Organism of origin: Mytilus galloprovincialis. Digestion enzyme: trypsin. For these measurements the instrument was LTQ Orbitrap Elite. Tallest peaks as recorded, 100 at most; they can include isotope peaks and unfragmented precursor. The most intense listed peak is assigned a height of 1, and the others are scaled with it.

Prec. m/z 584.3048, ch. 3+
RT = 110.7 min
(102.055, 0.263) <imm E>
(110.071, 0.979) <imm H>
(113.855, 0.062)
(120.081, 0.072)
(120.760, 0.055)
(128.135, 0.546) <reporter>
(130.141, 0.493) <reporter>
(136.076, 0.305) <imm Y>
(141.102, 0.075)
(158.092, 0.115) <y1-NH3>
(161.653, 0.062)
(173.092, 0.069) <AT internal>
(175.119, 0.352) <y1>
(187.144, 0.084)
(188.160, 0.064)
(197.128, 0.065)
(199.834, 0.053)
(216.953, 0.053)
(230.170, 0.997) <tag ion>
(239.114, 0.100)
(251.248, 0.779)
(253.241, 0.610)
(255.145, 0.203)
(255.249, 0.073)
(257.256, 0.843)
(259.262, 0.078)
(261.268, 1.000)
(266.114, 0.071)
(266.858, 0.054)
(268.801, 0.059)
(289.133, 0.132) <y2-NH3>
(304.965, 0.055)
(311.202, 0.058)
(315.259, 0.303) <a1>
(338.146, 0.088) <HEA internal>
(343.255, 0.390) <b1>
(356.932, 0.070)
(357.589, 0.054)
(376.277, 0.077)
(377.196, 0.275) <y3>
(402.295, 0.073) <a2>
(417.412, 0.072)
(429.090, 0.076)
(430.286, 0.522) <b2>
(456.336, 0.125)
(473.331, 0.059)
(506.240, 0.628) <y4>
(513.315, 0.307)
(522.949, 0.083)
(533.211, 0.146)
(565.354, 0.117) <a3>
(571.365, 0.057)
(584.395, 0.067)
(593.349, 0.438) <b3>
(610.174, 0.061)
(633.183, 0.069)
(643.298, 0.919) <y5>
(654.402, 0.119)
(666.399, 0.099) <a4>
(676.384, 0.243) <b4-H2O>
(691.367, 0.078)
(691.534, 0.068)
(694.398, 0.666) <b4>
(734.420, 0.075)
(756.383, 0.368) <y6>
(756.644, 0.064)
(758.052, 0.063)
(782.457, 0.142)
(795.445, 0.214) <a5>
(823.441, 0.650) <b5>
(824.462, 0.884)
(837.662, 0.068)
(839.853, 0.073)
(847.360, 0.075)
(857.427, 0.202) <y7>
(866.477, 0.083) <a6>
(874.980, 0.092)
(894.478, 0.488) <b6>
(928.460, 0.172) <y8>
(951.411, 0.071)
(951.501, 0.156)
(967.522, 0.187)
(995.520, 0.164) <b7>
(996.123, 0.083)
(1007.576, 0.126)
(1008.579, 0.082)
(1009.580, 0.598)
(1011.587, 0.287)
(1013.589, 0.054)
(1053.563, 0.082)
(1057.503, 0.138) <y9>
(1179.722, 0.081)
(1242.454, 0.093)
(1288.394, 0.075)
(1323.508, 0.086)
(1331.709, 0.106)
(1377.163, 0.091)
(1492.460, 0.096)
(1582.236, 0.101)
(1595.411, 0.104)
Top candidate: [TMT6plex]-LSYTEATLHEAMR, probability 0.99
Mods: a TMT 6/10/11-plex tag on the N-terminus | Chemical formula: C73[13C]4H124N19[15N]O24S | Calculated mass: 1749.8923 Da | Intensity explained: 53% | Bond coverage: 11 of 12 | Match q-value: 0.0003 | Order not shown by the fragments: A11-M12